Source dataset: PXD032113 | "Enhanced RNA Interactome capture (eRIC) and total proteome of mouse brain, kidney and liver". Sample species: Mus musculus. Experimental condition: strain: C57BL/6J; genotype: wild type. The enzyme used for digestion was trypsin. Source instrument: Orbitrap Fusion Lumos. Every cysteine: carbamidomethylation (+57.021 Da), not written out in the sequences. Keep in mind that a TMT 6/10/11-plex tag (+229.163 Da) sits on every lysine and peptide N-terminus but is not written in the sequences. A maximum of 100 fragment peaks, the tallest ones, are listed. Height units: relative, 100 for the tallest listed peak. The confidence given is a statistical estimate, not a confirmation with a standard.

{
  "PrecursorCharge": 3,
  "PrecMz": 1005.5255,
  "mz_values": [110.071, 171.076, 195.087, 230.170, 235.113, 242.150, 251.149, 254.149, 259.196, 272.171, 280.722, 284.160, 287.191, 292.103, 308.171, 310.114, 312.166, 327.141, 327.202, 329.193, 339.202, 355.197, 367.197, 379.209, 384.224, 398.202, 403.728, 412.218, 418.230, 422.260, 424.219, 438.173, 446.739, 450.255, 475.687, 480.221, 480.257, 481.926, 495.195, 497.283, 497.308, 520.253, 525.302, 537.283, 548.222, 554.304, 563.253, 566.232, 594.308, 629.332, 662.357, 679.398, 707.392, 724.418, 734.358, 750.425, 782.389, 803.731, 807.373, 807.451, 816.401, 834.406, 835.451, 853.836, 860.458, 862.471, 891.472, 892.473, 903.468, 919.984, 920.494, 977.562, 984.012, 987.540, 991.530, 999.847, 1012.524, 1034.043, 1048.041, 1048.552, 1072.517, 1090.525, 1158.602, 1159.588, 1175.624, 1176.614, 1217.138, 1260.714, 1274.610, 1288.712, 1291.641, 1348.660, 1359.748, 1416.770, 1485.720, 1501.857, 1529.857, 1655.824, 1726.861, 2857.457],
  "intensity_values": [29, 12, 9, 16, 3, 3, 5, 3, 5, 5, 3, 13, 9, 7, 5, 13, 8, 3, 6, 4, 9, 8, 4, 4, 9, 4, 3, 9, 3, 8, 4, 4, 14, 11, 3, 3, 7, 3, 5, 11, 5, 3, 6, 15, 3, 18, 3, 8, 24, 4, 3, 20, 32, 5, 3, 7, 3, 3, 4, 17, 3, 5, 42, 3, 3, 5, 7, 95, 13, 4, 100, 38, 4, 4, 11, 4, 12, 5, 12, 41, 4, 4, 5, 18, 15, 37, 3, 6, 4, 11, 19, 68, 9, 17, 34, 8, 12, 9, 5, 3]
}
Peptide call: GYSGLQGLP[Oxidation]GLAGLHGDQGAP[Oxidation]GPVGPAGPR, probability 75%
Neutral mass: 3013.555 Da
Assigned peaks:
  272.17 y2
  329.19 y3
  497.28 y5
  554.30 y6
  750.43 y8
  807.45 y9
  920.49 y10
  991.53 y11
  1048.55 y12
  1176.61 y13
  1291.64 y14
  1348.66 y15
  1485.72 y16
  1655.82 y18
  1726.86 y19
  287.19 b1
  450.26 b2
  537.28 b3
  594.31 b4
  707.39 b5
  835.45 b6
  892.47 b7
  1175.62 b10
  1288.71 b11
  1359.75 b12
  1416.77 b13
  1529.86 b14
  862.47 b16^2+
  919.98 b17^2+
  984.01 b18^2+
  1012.52 b19^2+
  1048.04 b20^2+
  312.17 y3-17
  480.26 y5-17
  903.47 y10-17
  1159.59 y13-17
  1274.61 y14-17
  734.36 y16-18^2+
  987.54 b8-18
  1158.60 b10-17
  259.20 a1
  422.26 a2
  679.40 a5
  1260.71 a11
  1501.86 a14
  999.85 precursor-17^3+
  171.08 internal P[Oxidation]G
  195.09 internal HG
  242.15 internal LQ
  251.15 internal LH
  254.15 internal GPV
  284.16 internal GLP[Oxidation]
  308.17 internal GLH
  310.11 internal HGD
  355.20 internal P[Oxidation]GLA
  367.20 internal P[Oxidation]GPV
  379.21 internal AGLH
  412.22 internal QGLP[Oxidation]
  424.22 internal P[Oxidation]GPVG
  438.17 internal HGDQ
  525.30 internal P[Oxidation]GLAGL
  110.07 imm. H
  230.17 whole tag